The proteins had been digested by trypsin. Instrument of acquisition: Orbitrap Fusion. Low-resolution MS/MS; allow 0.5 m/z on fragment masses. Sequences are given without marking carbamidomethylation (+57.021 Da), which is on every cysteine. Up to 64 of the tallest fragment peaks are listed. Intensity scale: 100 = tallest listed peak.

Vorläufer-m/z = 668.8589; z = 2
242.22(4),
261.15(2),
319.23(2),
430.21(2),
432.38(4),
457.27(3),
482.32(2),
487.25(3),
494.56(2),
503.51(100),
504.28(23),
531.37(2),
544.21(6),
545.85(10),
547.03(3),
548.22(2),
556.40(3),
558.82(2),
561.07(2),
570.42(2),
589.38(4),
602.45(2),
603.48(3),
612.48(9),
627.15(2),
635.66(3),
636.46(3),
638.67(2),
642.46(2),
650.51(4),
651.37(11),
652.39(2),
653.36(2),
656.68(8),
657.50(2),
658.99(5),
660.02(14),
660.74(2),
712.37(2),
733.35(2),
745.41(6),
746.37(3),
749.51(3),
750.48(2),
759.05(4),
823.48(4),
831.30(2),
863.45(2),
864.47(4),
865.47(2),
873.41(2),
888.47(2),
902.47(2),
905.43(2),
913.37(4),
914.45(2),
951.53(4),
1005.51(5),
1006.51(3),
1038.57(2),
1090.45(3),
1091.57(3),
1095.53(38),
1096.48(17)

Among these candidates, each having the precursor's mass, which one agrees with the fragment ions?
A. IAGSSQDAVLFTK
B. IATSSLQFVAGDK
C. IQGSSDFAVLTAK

The answer is C, IQGSSDFAVLTAK. Series b and y, matched ions: 7 for A, 4 for B and 13 for C.

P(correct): 99%
Ion assignments:
b2: 242.22
y3: 319.23
y4: 432.38
y5: 531.37
y6: 602.45
y12 2+: 612.48
precursor-H2O 2+: 660.02
y7: 749.51
y8: 864.47
y8 iso1: 865.47
b9: 905.43
y9: 951.53
y11: 1095.53
y11 iso1: 1096.48